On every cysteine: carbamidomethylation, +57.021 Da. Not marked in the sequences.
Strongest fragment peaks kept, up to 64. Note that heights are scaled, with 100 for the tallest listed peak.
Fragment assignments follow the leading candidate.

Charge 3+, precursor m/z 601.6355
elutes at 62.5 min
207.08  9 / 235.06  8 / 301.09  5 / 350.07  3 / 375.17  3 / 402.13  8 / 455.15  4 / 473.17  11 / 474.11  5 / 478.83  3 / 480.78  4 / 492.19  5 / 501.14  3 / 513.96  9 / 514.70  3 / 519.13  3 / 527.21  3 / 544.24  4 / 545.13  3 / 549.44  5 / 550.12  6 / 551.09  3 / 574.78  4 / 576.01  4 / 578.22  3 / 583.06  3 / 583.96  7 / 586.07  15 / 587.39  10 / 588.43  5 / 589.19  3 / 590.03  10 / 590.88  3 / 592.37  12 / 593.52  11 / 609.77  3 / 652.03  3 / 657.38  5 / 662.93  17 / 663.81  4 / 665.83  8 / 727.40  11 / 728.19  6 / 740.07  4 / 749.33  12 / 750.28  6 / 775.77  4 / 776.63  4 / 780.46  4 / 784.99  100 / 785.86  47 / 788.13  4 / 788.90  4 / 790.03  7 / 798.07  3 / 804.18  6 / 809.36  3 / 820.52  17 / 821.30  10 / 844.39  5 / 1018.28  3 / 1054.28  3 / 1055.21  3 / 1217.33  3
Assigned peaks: no ion series assigned
Possible peptides: no confident match
Neutral mass: 1801.885 Da

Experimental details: Digestion: trypsin. Acquired with CID fragmentation. Low-resolution MS/MS; allow 0.5 m/z on fragment masses.